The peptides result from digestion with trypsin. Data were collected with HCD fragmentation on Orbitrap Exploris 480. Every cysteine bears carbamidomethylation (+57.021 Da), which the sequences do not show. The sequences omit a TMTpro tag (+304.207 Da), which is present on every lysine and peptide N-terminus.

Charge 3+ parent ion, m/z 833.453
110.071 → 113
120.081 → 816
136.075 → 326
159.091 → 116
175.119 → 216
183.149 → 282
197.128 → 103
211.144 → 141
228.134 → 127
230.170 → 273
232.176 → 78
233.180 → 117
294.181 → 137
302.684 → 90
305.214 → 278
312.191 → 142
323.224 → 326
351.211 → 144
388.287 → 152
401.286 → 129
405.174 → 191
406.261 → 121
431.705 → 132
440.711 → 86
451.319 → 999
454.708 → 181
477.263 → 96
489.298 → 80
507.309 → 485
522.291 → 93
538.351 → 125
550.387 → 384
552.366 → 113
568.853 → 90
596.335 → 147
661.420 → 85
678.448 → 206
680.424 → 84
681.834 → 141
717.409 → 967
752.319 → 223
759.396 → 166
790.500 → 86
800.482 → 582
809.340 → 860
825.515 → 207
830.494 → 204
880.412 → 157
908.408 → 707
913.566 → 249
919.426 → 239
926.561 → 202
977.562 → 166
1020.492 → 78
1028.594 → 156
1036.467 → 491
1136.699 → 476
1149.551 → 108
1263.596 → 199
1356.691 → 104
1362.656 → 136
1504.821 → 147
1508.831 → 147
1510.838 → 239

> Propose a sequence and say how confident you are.
GDCDGVQINVPITFQVK
Confidence: 99%
Not ruled out: nothing close

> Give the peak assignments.
imm F at 120.081, internal-PI-CO at 183.149, internal-VP at 197.128, internal-PI at 211.144, internal-VQ at 228.134, internal-PIT-H2O at 294.181, tag ion at 305.214, internal-PIT at 312.191, y1 at 451.319, b2 at 477.263, y2 at 550.387, y7++ at 568.853, y3-NH3 at 661.420, y3 at 678.448, b4 at 752.319, b5 at 809.340, y4 at 825.515, a6 at 880.412, b6 at 908.408, y5 at 926.561, b7 at 1036.467, y7 at 1136.699, b8 at 1149.551, b9 at 1263.596, b10 at 1362.656

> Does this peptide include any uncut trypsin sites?
Zero missed sites.

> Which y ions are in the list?
y1, y2, y3, y4, y5 and y7.

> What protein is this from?
Integrin beta-2 (ITGB2, P05107), residues 398 to 414.